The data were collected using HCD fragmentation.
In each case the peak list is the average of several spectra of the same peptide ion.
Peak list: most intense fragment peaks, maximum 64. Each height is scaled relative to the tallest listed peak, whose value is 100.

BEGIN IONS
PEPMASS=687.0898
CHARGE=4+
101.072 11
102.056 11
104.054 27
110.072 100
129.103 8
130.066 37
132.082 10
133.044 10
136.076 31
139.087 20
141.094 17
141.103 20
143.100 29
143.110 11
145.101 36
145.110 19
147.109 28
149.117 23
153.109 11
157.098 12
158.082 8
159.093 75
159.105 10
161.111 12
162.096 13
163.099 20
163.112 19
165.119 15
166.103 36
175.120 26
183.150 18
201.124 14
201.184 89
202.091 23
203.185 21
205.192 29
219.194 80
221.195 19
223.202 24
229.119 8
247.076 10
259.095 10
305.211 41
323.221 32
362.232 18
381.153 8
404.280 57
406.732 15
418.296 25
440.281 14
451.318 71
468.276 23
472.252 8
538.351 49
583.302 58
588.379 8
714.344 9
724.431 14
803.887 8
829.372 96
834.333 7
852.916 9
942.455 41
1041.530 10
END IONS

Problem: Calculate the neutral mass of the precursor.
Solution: It comes to 2744.330 Da, via (m/z − 1.00728) × 4.

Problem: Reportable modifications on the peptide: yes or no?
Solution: Yes. Modification list: an iTRAQ 8-plex tag on the N-terminus, carbamidomethylation on C8 and an iTRAQ 8-plex tag on K17.

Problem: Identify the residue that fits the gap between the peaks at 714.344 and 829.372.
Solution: It works out to 115.028, which fits aspartate (D) (residue mass 115.027).

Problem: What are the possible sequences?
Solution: [iTRAQ8plex]-YDMDLVVC[Carbamidomethyl]GHHQDFWSK[iTRAQ8plex]
Confidence: 0.99

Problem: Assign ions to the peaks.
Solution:
| m/z | ion |
|---|---|
| 101.072 | Q immonium |
| 104.054 | M immonium |
| 110.072 | H immonium |
| 133.044 | C(cam) immonium |
| 136.076 | Y immonium |
| 159.093 | W immonium |
| 305.211 | cleaved tag |
| 381.153 | internal HQD |
| 440.281 | a1 |
| 451.318 | y1 |
| 468.276 | b1 |
| 472.252 | internal LVVC[Carbamidomethyl] |
| 538.351 | y2 |
| 583.302 | b2 |
| 714.344 | b3 |
| 724.431 | y3 |
| 829.372 | b4 |
| 852.916 | y11++ |
| 942.455 | b5 |
| 1041.530 | b6 |

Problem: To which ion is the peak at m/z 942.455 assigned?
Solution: m/z 942.455 = b5; the first 5 residues (YDMDL), charge 1+.

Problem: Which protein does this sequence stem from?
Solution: Universal stress protein A (uspA, P0AED0), residues 102 to 118.